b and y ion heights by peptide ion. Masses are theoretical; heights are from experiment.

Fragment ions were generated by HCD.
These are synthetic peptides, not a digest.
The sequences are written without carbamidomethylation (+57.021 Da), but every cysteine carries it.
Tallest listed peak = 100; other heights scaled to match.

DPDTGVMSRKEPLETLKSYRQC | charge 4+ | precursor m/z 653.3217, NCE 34
[
1) 179.05  100% = y1
2) 213.09  83% = b2
3) 307.11  5% = y2
4) 328.11  49% = b3
5) 357.16  2% = y5²⁺
6) 421.20  29% = y6²⁺
7) 429.16  13% = b4
8) 463.21  9% = y3
9) 465.57  3% = y11³⁺
10) 477.74  9% = y7²⁺
11) 486.18  5% = b5
12) 508.59  3% = y12³⁺
13) 528.27  24% = y8²⁺
14) 551.29  6% = y13³⁺
15) 585.25  3% = b6
16) 592.79  9% = y9²⁺
17) 626.27  21% = y4
18) 632.33  16% = y15³⁺
19) 633.33  4% = b17³⁺
20) 649.33  10% = y10²⁺
21) 676.01  27% = y16³⁺
22) 697.86  26% = y11²⁺
23) 709.03  16% = y17³⁺
24) 713.30  99% = y5
25) 713.85  4% = b13²⁺
26) 716.69  2% = b19³⁺
27) 728.04  70% = y18³⁺
28) 761.72  67% = y19³⁺
29) 762.38  61% = y12²⁺
30) 800.07  74% = y20³⁺
31) 811.41  3% = b21³⁺
32) 826.43  5% = y13²⁺
33) 832.42  6% = y21³⁺
34) 841.40  52% = y6
35) 947.99  4% = y15²⁺
36) 954.48  12% = y7
37) 1013.51  4% = y16²⁺
38) 1055.53  10% = y8
39) 1091.56  4% = y18²⁺
40) 1184.57  5% = y9
]

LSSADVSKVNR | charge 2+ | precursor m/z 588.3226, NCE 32
[
1) 175.12  10% = y1
2) 201.12  25% = b2
3) 288.16  4% = b3
4) 289.16  15% = y2
5) 302.18  3% = y5²⁺
6) 351.72  4% = y6²⁺
7) 388.23  17% = y3
8) 409.23  14% = y7²⁺
9) 444.75  29% = y8²⁺
10) 474.22  14% = b5
11) 488.26  85% = y9²⁺
12) 516.33  18% = y4
13) 531.78  100% = y10²⁺
14) 573.29  3% = b6
15) 603.36  90% = y5
16) 702.43  52% = y6
17) 817.45  66% = y7
18) 888.49  37% = y8
19) 975.52  64% = y9
20) 1062.55  26% = y10
]

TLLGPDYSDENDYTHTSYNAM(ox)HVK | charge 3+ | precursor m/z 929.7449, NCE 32
[
1) 147.11  2% = y1
2) 215.14  100% = b2
3) 246.18  6% = y2
4) 328.22  8% = b3
5) 383.24  12% = y3
6) 385.24  5% = b4
7) 530.28  4% = y4
8) 601.31  4% = y5
9) 602.28  5% = y10²⁺
10) 715.36  6% = y6
11) 734.34  4% = y12²⁺
12) 791.85  2% = y13²⁺
13) 848.87  4% = y14²⁺
14) 878.42  4% = y7
15) 913.39  9% = y15²⁺
16) 965.45  13% = y8
17) 970.91  9% = y16²⁺
18) 1014.42  24% = y17²⁺
19) 1066.50  14% = y9
20) 1095.96  15% = y18²⁺
21) 1153.47  10% = y19²⁺
22) 1202.00  11% = y20²⁺
23) 1203.00  8% = b21²⁺
24) 1203.56  10% = y10
25) 1230.51  19% = y21²⁺
26) 1287.05  4% = y22²⁺
27) 1304.61  5% = y11
28) 1467.67  3% = y12
29) 1582.70  1% = y13
30) 1696.74  1% = y14
]

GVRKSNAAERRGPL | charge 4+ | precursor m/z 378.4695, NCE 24
[
1) 299.69  33% = y5²⁺
2) 364.21  33% = y6²⁺
3) 399.73  50% = y7²⁺
4) 435.25  100% = y8²⁺
5) 441.29  17% = b4
6) 452.26  50% = y12³⁺
7) 492.27  50% = y9²⁺
8) 535.79  33% = y10²⁺
]

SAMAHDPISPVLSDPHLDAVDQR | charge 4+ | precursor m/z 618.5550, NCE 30
[
1) 159.08  5% = b2
2) 175.12  2% = y1
3) 303.18  46% = y2
4) 307.12  2% = b6²⁺
5) 355.65  3% = b7²⁺
6) 418.20  3% = y3
7) 455.71  5% = b9²⁺
8) 477.24  13% = y8²⁺
9) 498.21  5% = b5
10) 504.23  10% = b10²⁺
11) 517.27  5% = y4
12) 521.27  8% = y14³⁺
13) 525.77  100% = y9²⁺
14) 550.28  4% = y15³⁺
15) 583.28  3% = y10²⁺
16) 588.31  8% = y5
17) 613.24  32% = b6
18) 626.80  15% = y11²⁺
19) 683.34  35% = y12²⁺
20) 703.34  16% = y6
21) 704.36  6% = y19³⁺
22) 710.29  12% = b7
23) 732.88  14% = y13²⁺
24) 771.71  2% = y21³⁺
25) 781.40  28% = y14²⁺
26) 795.39  5% = y22³⁺
27) 816.42  20% = y7
28) 823.38  22% = b8
29) 824.92  9% = y15²⁺
30) 910.41  17% = b9
31) 929.99  2% = y17²⁺
32) 953.48  3% = y8
33) 1050.53  18% = y9
34) 1106.53  4% = b11
35) 1165.56  2% = y10
36) 1252.59  3% = y11
37) 1365.68  2% = y12
]

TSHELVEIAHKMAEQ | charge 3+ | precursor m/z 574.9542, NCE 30
[
1) 147.08  100% = y1
2) 189.09  9% = b2
3) 326.15  12% = b3
4) 372.18  25% = y6²⁺
5) 398.70  3% = b7²⁺
6) 407.70  11% = y7²⁺
7) 455.19  17% = b4
8) 464.24  8% = y8²⁺
9) 528.76  4% = y9²⁺
10) 606.29  15% = y5
11) 623.33  5% = b11²⁺
12) 634.84  8% = y11²⁺
13) 667.34  14% = b6
14) 688.85  6% = b12²⁺
15) 699.36  14% = y12²⁺
16) 724.37  8% = b13²⁺
17) 743.35  25% = y6
18) 767.89  7% = y13²⁺
19) 788.89  10% = b14²⁺
20) 796.38  31% = b7
21) 814.39  17% = y7
22) 909.47  5% = b8
23) 980.50  6% = b9
]

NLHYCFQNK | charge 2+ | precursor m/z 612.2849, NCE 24
[
1) 147.11  4% = y1
2) 228.13  5% = b2
3) 261.16  9% = y2
4) 365.19  22% = b3
5) 389.21  2% = y3
6) 498.72  100% = y7²⁺
7) 528.26  6% = b4
8) 536.28  4% = y4
9) 555.26  10% = y8²⁺
10) 688.29  4% = b5
11) 696.31  11% = y5
12) 835.36  4% = b6
13) 859.38  28% = y6
14) 963.41  7% = b7
15) 996.44  16% = y7
16) 1077.46  3% = b8
]